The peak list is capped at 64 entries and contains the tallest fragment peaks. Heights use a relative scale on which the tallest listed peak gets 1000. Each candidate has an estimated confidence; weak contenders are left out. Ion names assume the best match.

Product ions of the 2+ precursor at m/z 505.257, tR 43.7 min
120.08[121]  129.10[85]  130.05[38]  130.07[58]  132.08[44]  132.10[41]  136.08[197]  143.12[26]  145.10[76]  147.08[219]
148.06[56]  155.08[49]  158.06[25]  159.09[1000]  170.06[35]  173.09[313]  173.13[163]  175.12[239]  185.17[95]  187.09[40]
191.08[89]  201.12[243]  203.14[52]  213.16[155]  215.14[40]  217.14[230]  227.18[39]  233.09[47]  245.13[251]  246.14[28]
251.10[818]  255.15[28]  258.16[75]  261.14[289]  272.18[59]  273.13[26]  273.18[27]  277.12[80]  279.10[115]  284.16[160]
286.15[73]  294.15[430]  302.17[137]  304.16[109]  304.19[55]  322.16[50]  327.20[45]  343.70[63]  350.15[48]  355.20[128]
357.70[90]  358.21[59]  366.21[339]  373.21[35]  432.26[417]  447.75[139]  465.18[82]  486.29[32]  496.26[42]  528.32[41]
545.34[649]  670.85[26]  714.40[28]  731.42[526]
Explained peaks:
175.12,y1
432.26,y3
545.34,y4
731.42,y5
366.21,y5^2
447.75,y6^2
279.10,b2
465.18,b3
286.15,y2-H2O
528.32,y4-NH3
714.40,y5-NH3
357.70,y5-NH3^2
251.10,a2
496.26,precursor-H2O^2
322.16,internal YW-CO
350.15,internal YW
136.08,Imm-Y
159.09,Imm-W
Proposed peptides:
* DYWLKER [0.99]
PTMs: none; Elemental formula: C47H68N12O13; Calculated mass: 1008.5029 Da; Share of listed intensity explained: 52%

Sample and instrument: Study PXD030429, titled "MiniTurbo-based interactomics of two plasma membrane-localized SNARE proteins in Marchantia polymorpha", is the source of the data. Sample origin: Marchantia polymorpha. Digestion was done with trypsin. For these measurements the instrument was Q Exactive and fragmentation was done by HCD.